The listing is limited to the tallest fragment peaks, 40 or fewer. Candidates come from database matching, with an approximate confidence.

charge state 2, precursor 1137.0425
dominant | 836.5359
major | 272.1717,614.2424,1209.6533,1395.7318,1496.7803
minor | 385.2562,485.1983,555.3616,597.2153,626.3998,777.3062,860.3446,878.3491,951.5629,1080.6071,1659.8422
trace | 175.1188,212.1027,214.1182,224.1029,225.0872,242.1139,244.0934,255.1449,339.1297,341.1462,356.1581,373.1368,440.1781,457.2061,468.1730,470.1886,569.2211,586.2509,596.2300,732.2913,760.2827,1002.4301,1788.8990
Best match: [Carbamidomethyl]-SPNEEYTWEEDPLAGIIPR
Estimated confidence: 70%
Observed mass: 2272.070 Da
Marked peaks: {"175.1188": "y1", "212.1027": "internal-PN", "214.1182": "a2", "224.1029": "b2-H2O", "242.1139": "b2", "244.0934": "internal-NE", "255.1449": "y2-NH3", "272.1717": "y2", "339.1297": "b3-NH3", "341.1462": "internal-PNE", "356.1581": "b3", "373.1368": "internal-NEE", "385.2562": "y3", "457.2061": "a4", "468.1730": "b4-NH3", "470.1886": "internal-PNEE", "485.1983": "b4", "555.3616": "y5", "586.2509": "a5", "596.2300": "b5-H2O", "597.2153": "b5-NH3", "614.2424": "b5", "626.3998": "y6", "760.2827": "b6-NH3", "777.3062": "b6", "836.5359": "y8", "860.3446": "b7-H2O", "878.3491": "b7", "951.5629": "y9", "1080.6071": "y10", "1209.6533": "y11", "1395.7318": "y12", "1496.7803": "y13", "1659.8422": "y14"}

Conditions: Material from Homo sapiens was analysed. HepG2 cells transfected with Flag/SBP-PHF2; anti-Flag or streptavidin affinity pull-down; SDS-PAGE, in-gel reduction, alkylation and trypsin digestion; nanoLC (Easy nLC-1000) Q Exactive, data-dependent top-20 MS/MS, 70 min gradient. The peptides result from digestion with trypsin. Instrument used: Q Exactive. Fragmentation used: HCD.